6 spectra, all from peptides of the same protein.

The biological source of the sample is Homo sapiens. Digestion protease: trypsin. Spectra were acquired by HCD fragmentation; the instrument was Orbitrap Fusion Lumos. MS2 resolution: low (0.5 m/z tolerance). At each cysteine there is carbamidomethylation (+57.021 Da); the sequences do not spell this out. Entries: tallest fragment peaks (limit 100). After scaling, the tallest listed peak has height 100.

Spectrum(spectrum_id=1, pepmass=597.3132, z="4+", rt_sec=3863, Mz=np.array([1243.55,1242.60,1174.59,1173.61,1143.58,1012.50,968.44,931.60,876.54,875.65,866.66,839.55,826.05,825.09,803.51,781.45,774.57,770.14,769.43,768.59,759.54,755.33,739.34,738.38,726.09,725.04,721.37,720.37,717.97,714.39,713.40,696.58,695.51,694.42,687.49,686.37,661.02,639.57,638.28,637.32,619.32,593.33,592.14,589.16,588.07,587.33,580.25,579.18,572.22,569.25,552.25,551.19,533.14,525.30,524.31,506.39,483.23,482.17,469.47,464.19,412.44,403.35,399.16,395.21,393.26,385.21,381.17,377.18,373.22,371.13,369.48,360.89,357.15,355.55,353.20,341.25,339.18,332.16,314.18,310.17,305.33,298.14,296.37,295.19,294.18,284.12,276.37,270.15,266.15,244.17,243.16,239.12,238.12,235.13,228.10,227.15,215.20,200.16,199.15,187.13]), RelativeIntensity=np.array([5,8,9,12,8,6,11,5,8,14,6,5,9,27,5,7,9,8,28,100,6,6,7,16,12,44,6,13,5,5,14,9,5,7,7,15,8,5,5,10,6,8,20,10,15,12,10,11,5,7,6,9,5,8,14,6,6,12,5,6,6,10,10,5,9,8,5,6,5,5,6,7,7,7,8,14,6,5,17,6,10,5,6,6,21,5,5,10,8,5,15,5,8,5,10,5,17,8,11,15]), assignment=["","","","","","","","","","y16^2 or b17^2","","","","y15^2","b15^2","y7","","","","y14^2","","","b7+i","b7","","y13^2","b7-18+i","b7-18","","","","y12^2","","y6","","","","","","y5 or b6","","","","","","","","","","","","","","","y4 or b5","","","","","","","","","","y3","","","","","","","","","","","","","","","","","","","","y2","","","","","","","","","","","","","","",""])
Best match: GPMHTLTLSGLRPEDSGLMVFK - confident, 99%

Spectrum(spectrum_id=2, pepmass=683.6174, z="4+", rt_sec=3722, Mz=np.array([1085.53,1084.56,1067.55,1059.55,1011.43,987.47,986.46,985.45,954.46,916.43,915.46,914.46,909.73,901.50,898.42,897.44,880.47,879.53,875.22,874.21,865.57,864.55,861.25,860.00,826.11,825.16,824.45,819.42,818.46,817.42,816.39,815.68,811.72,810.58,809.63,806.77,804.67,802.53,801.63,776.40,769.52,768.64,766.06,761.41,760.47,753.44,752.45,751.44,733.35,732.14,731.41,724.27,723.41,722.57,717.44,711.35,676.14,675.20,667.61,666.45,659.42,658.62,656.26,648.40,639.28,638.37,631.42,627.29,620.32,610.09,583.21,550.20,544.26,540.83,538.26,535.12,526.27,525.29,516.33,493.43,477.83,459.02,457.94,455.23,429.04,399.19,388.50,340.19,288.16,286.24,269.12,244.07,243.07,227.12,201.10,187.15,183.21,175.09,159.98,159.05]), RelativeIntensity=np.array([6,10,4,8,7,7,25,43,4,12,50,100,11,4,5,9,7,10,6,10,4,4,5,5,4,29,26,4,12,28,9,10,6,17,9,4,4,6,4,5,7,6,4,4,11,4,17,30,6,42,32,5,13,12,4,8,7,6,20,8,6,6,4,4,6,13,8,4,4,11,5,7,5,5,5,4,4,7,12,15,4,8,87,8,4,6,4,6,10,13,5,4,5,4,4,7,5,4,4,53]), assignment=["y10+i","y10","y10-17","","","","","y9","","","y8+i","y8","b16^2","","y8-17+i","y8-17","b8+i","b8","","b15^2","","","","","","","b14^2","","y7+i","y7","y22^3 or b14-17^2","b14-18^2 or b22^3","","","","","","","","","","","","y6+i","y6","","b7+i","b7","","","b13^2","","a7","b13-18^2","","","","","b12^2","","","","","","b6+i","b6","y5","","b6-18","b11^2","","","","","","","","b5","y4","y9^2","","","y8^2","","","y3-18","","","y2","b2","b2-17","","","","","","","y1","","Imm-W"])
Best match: ERPAAIIKPLEDQWVAPGEDVELR - confident, 99%

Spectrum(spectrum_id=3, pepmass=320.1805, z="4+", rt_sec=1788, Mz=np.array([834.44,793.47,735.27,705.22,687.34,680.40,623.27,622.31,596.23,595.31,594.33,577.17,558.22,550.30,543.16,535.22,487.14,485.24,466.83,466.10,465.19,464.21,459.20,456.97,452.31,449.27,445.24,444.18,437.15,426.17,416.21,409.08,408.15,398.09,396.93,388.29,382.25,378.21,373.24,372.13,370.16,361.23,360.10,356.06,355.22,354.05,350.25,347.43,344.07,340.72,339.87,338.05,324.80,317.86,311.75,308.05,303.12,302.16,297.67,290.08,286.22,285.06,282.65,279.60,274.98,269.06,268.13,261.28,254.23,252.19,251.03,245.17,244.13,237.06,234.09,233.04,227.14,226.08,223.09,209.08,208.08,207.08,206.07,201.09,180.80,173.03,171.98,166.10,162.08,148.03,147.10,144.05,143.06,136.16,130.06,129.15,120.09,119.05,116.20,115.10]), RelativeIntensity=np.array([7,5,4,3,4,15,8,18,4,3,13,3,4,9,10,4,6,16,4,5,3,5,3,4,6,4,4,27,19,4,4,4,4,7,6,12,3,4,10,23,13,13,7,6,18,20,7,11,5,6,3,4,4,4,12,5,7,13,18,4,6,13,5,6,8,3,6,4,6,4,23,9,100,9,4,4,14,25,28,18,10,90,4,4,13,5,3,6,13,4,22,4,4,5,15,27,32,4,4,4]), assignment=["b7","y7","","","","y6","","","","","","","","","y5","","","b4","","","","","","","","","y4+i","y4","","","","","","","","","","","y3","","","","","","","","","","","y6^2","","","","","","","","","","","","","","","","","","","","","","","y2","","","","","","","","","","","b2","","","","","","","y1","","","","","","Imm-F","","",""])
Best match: LSFHLHVAEPK - confident, 99%

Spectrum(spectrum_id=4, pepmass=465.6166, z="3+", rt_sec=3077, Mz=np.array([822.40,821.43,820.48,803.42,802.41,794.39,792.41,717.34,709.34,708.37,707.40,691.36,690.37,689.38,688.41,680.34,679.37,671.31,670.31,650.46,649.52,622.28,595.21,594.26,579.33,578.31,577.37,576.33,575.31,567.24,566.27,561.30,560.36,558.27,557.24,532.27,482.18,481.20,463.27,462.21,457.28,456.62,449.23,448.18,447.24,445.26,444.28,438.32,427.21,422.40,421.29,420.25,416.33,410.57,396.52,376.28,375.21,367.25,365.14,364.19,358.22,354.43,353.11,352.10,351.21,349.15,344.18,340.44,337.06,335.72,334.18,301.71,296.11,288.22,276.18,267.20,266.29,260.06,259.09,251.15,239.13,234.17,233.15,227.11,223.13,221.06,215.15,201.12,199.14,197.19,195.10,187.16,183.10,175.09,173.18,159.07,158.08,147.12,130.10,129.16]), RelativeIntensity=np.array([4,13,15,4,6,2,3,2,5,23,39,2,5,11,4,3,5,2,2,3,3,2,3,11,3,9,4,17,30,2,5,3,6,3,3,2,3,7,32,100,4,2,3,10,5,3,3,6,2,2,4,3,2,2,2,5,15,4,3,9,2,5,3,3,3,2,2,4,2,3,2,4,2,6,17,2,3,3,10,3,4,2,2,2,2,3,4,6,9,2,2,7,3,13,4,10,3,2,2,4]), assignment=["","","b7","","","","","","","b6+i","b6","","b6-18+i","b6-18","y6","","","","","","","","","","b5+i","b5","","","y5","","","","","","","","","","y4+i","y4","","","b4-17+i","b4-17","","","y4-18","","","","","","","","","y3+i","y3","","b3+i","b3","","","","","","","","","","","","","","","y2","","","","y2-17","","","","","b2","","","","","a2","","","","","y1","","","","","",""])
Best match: ILHTLEIISVTR - confident, 99%

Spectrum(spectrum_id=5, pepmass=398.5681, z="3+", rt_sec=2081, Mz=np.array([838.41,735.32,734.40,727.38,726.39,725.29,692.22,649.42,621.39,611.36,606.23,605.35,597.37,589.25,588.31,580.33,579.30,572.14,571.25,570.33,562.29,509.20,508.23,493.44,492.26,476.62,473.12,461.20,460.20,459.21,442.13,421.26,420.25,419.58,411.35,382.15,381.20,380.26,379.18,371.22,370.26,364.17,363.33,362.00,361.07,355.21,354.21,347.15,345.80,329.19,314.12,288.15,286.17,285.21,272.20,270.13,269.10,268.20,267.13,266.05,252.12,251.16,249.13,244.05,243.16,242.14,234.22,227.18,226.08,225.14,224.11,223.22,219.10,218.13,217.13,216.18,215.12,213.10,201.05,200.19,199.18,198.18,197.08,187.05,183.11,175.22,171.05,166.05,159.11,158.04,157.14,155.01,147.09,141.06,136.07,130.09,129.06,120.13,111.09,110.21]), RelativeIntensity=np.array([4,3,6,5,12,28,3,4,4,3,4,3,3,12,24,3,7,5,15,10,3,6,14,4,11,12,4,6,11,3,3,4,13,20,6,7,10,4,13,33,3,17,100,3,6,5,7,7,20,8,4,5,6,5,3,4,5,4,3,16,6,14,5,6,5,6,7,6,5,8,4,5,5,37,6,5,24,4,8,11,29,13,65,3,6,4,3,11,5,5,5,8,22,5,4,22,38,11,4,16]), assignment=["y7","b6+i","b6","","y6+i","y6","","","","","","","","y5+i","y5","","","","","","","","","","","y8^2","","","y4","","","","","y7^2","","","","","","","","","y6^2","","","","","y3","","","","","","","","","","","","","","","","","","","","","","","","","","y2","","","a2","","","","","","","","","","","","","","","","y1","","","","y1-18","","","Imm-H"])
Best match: ELLIHQLEAK - confident, 99%

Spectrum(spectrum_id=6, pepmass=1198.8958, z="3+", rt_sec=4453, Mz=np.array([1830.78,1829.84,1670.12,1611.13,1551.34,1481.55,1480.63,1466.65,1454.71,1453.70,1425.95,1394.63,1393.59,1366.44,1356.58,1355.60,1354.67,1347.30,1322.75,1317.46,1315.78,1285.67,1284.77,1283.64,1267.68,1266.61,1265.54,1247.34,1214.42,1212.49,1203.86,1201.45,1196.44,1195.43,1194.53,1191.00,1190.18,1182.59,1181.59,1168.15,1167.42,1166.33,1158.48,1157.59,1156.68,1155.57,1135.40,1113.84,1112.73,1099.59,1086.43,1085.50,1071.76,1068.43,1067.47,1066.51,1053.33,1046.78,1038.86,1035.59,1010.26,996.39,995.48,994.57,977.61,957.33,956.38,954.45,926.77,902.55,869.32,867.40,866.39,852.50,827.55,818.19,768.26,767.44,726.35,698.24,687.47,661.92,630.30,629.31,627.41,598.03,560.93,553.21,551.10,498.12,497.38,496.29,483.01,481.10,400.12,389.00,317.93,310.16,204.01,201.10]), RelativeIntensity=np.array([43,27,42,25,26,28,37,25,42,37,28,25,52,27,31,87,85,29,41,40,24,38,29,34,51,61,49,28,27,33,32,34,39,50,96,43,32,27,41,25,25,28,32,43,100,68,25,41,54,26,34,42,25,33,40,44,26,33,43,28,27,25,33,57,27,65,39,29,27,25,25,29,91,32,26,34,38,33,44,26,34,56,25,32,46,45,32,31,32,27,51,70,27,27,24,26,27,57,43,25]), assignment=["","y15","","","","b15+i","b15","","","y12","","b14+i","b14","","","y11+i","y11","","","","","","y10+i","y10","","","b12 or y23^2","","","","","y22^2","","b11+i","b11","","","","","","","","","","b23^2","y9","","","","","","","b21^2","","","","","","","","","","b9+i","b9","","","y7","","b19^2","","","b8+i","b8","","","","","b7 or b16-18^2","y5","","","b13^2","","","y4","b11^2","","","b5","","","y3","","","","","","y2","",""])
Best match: DQVAHSEVQAEAGASATLSCEVAQAQTEVMWYK - fairly confident, 90%

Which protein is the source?
Obscurin (OBSCN, Q5VST9).